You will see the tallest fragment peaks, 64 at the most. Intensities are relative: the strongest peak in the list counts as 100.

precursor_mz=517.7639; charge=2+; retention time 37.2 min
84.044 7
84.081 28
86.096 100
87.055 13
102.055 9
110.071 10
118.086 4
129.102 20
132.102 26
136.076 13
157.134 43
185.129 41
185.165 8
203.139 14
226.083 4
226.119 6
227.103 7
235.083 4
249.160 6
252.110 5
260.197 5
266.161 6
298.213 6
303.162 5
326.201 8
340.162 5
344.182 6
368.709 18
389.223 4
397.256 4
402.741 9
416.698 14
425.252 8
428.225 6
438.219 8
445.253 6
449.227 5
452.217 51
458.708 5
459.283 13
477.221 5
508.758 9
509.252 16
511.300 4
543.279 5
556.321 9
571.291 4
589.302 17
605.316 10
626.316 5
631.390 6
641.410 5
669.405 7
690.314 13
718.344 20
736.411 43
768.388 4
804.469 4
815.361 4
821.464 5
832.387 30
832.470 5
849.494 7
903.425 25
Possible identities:
1. KM[Oxidation]LEAENAL (prob. 0.99)
PTMs: oxidation on M2 | Mass error: +1.8 ppm | Explained intensity: 53% | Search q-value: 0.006 | Protein match: Rho GTPase-activating protein 29 (ARHGAP29, Q52LW3) | Residues: 317-325 | Taxon: Homo sapiens | Observed mass: 1033.513 Da
Fragment matches: y1 = 132.102, y2 = 203.139, b3 = 389.223, b5 = 589.302, b6 = 718.344, b7 = 832.387, b7²⁺ = 416.698, b8 = 903.425, b8²⁺ = 452.217, y2-H2O = 185.129, b5-H2O = 571.291, b7-CH4SO = 768.388, b7-NH3 = 815.361, precursor-H2O²⁺ = 508.758, precursor-NH3²⁺ = 509.252, E-H2O immonium = 84.044, K-NH3 immonium = 84.081, L/I immonium = 86.096, N immonium = 87.055, E immonium = 102.055

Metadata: The biological source of the sample is Homo sapiens. The sample: run type: fraction series; strain: SK-N-MC expressing HLA-A*02:01; material: cells; health: Ewing sarcoma; treatment: interferon gamma; dose: 100 IU/mL; time: 24 h; extract: HLA class I peptides (bb7.2 immunoprecipitation); fraction: 7. Note that the peptides were measured with no protease digestion. Spectra were recorded on Orbitrap Fusion using HCD fragmentation.